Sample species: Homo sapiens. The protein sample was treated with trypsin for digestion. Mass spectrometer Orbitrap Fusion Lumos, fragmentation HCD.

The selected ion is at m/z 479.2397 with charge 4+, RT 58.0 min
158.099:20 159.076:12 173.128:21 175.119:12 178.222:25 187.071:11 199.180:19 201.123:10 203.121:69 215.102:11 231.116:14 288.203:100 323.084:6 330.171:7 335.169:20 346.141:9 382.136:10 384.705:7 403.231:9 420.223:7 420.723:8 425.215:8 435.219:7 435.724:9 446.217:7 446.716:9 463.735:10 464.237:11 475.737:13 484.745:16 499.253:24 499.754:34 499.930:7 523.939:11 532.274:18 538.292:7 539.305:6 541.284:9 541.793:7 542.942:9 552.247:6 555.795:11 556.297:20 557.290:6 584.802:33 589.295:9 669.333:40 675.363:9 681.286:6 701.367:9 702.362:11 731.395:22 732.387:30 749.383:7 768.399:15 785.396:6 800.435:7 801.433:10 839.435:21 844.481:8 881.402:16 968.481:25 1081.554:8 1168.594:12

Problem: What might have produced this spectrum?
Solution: MVDASK(+114.04)SIEAVHEDIR
Confidence in the match: firm, 99%

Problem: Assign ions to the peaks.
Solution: {"288.203": "y2", "203.121": "a2", "669.333": "y5", "584.802": "y10++", "968.481": "y8", "173.128": "int SI-CO", "839.435": "y7", "335.169": "y5++", "532.274": "y4", "484.745": "y8++", "768.399": "y6", "231.116": "b2", "475.737": "y8-H2O++", "159.076": "int AS", "1168.594": "y10", "175.119": "y1", "187.071": "int DA", "215.102": "int VD", "201.123": "int SI", "382.136": "int HED", "541.284": "y9++", "346.141": "b3", "403.231": "y3", "1081.554": "y9", "499.930": "y12+++", "749.383": "y12++", "420.223": "y7++", "384.705": "y6++"}